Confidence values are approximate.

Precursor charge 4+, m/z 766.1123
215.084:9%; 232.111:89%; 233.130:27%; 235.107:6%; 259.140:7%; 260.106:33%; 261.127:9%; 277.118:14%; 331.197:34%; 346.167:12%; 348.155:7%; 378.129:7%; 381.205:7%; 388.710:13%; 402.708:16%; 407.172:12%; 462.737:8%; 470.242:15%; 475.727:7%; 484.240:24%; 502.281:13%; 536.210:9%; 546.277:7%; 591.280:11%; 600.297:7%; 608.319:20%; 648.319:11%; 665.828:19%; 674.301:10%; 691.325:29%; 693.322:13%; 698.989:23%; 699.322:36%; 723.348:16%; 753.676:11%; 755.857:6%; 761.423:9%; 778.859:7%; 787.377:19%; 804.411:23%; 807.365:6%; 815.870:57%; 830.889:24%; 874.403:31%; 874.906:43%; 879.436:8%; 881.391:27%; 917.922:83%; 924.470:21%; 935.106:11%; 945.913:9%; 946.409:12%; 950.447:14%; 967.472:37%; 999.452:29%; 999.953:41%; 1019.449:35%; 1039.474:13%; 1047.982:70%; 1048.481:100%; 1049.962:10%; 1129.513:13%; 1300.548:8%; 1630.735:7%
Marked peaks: 502.28 is y4 | 608.32 is y9^2+ | 665.83 is y10^2+ | 723.35 is y11^2+ | 787.38 is y12^2+ | 830.89 is y13^2+ | 874.40 is y14^2+ | 917.92 is y15^2+ | 999.45 is y16^2+ | 1047.98 is y17^2+ | 698.99 is y17^3+ | 1129.51 is y18^2+ | 935.11 is y23^3+ | 259.14 is b2 | 691.33 is b6 | 346.17 is b6^2+ | 804.41 is b7 | 402.71 is b7^2+ | 967.47 is b8 | 484.24 is b8^2+ | 778.86 is y12-NH3^2+ | 1039.47 is y17-NH3^2+ | 674.30 is b6-NH3 | 950.45 is b8-NH3 | 475.73 is b8-NH3^2+ | 348.16 is internal PYS | 699.32 is y17^3+ iso1 | 874.91 is y14^2+ iso1 | 999.95 is y16^2+ iso1 | 1048.48 is y17^2+ iso1
Best match: (+43.01)-SKASHHIYPYSSSQDDEEWLRPVMR (confident, 99%)
Modifications: carbamylation on the N-terminus
Molecular formula: C133H197N39O43S
Monoisotopic mass: 3060.4148 Da
From protein: SWI/SNF complex subunit SMARCC1 (SMARCC1, Q92922)
Location: 200-224
Protein's organism: Homo sapiens
Precursor neutral mass: 3060.420 Da
Probable co-eluting peptide: C(+57.02)VFEMPNENDKLNDMEPSK [z=3] - 260.11 is b2 | 331.20 is y3 | 407.17 is b3 | 591.28 is y5 | 1630.74 is y14

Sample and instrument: This sample is of Homo sapiens origin. Experimental condition: strain: LoVo. Digestion of the proteins employed trypsin. Method used for fragmentation: HCD.